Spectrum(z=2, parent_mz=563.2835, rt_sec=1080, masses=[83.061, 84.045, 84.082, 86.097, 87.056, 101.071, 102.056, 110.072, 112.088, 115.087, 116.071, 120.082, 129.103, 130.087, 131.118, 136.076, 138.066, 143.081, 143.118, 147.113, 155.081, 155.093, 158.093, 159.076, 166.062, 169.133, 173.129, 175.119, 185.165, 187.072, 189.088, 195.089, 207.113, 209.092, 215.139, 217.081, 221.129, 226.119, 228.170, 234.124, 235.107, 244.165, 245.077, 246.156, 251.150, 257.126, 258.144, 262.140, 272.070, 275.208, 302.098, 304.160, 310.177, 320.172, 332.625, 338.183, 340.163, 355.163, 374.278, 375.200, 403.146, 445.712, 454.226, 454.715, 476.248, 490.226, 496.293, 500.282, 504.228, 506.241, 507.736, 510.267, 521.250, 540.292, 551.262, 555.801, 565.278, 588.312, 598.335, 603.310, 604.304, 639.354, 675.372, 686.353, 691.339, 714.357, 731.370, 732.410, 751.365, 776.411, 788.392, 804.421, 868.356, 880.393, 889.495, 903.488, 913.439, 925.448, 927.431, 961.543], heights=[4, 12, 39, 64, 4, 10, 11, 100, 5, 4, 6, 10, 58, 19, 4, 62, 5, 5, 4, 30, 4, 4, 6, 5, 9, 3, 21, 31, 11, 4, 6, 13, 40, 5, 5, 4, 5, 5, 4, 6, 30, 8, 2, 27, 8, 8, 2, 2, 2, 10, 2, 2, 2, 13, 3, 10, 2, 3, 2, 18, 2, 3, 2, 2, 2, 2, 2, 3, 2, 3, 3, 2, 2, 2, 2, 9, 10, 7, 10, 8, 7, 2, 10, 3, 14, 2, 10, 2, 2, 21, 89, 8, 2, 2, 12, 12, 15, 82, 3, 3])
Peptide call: SLHGQLDEAR
Estimated probability: 0.99
Also possible: none in contention
PTMs: none
Formula: C46H76N16O17
Intensity explained: 47%
Bond coverage: 8 of 9
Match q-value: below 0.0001
Observed mass: 1124.552 Da
Interpreted peaks: 84.045 Imm-E-H2O, 86.097 Imm-L/I, 101.071 Imm-Q, 102.056 Imm-E, 110.072 Imm-H, 112.088 Imm-R-NH3, 158.093 y1-NH3, 173.129 a2, 175.119 y1, 195.089 HG internal, 217.081 DE-CO internal, 245.077 DE internal, 246.156 y2, 251.150 LH internal, 320.172 b3-H2O, 338.183 b3, 375.200 y3, 454.226 y8-H2O^2+, 454.715 y8-NH3^2+, 490.226 y4, 506.241 b5-NH3, 603.310 y5, 731.370 y6, 788.392 y7, 925.448 y8

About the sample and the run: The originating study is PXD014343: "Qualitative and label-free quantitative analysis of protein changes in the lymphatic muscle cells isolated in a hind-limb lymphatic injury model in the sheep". The specimen is from Ovis aries. Experimental condition: material: primary lymphatic muscle cells (cultured); medium: DMEM high glucose with 10% fetal bovine serum; pooling: cells pooled from three sheep by leg of origin. Digested with trypsin. Mass spectrometer: Q Exactive.